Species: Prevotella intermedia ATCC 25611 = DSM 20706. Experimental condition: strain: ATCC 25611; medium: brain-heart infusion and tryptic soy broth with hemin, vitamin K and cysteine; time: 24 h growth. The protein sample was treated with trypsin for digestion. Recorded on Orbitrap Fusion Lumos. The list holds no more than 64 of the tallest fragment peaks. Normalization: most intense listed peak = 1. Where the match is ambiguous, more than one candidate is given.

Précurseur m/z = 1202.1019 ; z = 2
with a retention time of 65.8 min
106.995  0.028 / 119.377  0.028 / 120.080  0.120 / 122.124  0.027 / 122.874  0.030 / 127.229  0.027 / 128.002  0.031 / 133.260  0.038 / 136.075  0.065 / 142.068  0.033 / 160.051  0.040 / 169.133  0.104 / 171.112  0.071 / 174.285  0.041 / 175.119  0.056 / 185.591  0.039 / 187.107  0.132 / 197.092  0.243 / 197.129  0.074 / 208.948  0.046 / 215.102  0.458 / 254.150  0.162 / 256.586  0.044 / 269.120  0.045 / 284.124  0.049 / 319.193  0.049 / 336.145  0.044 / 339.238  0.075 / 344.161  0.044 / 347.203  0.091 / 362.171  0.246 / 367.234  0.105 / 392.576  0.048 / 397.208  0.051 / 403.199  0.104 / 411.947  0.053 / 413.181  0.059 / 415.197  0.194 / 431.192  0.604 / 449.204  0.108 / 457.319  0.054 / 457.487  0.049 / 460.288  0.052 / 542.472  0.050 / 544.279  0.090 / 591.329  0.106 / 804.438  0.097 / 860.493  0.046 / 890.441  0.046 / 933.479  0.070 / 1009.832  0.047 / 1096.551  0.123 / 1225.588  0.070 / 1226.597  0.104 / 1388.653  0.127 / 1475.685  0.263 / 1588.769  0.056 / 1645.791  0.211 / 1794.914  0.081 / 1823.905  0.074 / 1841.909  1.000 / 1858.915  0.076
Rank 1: (ac)-TAFSIPVGISYEYENVMLTAR, probability 0.90
Chemical formula: C109H167N25O34S
Calculated monoisotopic mass: 2402.1828 Da
Explained intensity: 75%
Cleavages seen: 16 of 20
From protein: PorT family protein (CUB97_08035, A0A2D3M5N9)
Protein positions: 178-198
Measured neutral mass: 2402.189 Da
Stretches of unproven order: T1-A2, P6-V7, N15-V16, T19-A20
Fragment matches: 120.08 -> Imm-F | 136.08 -> Imm-Y | 169.13 -> internal PV-CO | 171.11 -> internal GI | 175.12 -> y1 | 187.11 -> a2 | 197.09 -> b2-H2O | 197.13 -> internal PV | 215.10 -> b2 | 254.15 -> internal PVG | 344.16 -> b3-H2O | 347.20 -> y3 | 362.17 -> b3 | 367.23 -> internal IPVG | 431.19 -> b4-H2O | 449.20 -> b4 | 460.29 -> y4 | 544.28 -> b5-H2O | 591.33 -> y5 | 804.44 -> y7 | 933.48 -> y8 | 1096.55 -> y9 | 1225.59 -> y10 | 1226.60 -> y10+i | 1388.65 -> y11 | 1475.69 -> y12 | 1588.77 -> y13 | 1645.79 -> y14 | 1823.91 -> y16-H2O | 1841.91 -> y16